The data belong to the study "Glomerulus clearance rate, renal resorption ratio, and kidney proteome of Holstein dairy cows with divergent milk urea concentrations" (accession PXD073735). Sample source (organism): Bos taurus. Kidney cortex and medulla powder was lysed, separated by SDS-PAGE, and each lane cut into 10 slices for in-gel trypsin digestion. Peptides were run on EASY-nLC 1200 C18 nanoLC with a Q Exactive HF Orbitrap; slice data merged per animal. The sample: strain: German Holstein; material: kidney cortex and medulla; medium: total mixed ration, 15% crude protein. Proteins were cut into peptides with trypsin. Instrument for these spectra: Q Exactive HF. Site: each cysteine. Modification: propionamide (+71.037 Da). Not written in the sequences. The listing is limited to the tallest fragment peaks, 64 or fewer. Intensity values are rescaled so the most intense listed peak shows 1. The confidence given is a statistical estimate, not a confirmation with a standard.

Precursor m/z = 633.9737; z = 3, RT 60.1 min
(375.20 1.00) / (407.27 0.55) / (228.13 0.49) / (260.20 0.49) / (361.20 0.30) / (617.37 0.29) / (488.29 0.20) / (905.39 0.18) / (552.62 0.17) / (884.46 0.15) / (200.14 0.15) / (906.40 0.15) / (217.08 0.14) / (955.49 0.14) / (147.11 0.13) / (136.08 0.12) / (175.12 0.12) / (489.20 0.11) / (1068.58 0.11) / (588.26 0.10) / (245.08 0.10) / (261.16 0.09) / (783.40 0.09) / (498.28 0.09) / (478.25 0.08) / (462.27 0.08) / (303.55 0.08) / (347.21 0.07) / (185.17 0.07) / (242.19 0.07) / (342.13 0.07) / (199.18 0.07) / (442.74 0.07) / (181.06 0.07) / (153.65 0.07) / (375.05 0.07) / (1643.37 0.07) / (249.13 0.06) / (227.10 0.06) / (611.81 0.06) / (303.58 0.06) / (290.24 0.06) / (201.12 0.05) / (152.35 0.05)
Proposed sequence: DEPEDFVIATGEVHSVR (prob. 99%)
PTMs: none | Formula: C82H126N22O30 | Error: -0.9 ppm | Backbone bonds with an ion: 8 of 16 | From protein: GDP-mannose 4,6 dehydratase (GMDS, A0AAA9TUZ6) | Residues: 266-282 | Precursor neutral mass: 1898.899 Da | Residues the ladder does not order: D1-E2, E4-V7, G11-V13, H14-V16
Assignments:
175.12 → y1
217.08 → a2
245.08 → b2
342.13 → b3
442.74 → y8^2
478.25 → y9^2
498.28 → y4
552.62 → y15^3
783.40 → y7
884.46 → y8
955.49 → y9
1068.58 → y10